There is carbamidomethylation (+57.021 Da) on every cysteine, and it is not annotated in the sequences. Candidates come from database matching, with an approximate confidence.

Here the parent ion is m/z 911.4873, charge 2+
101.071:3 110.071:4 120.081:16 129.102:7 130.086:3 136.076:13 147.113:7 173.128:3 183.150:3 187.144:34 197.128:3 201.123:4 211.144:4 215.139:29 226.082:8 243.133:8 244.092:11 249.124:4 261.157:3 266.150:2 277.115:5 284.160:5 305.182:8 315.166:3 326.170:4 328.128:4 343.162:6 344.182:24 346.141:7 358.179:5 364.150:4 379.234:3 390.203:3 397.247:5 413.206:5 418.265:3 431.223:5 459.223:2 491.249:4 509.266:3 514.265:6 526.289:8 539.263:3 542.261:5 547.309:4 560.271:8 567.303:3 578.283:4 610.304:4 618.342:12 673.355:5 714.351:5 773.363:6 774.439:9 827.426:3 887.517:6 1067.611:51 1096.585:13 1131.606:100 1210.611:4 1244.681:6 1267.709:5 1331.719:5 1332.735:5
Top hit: TLEFSLPM[Oxidation]LGVAELSAK
P(correct): 99%
Modified residues: oxidation on M8
Molecular formula: C82H136N18O26S
Theoretical neutral mass: 1820.9594 Da
Mass error: +0.4 ppm
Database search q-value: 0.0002
From protein: Apolipoprotein B-100 (apoba, A0A8N7T7N7)
Residues whose order the peaks leave open: T1-L2, P7-M8, G10-V11, S15-A16
Annotated peaks: y11 (1131.606), y11-64 (1067.611), a2 (187.144), b2 (215.139), b3 (344.182), immonium F (120.081), y6 (618.342), y8 (774.439), LE internal (243.133), y3 (305.182), b5-18 (560.271), EFS-18 internal (346.141), y1-18 (129.102), y1 (147.113), y9 (887.517), y12 (1244.681), PM[Oxidation]LGV internal (514.265), b6-18 (673.355), y13 (1331.719), LPM[Oxidation] internal (358.179), y5 (547.309), b3-18 (326.170), b5 (578.283), y2-17 (201.123), EFS internal (364.150), b4 (491.249), LP internal (211.144), y4 (418.265), LP-28 internal (183.150), b2-18 (197.128), y1-17 (130.086), y10-17^2 (509.266), LEF internal (390.203)

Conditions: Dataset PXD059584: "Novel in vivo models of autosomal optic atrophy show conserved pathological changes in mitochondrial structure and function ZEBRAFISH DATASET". The sample derives from Danio rerio. Conditions of this sample: material: larval heads. Cleaved with trypsin. Source instrument: Q Exactive. Fragments with a clear isotope pattern were recalculated as singly charged ions.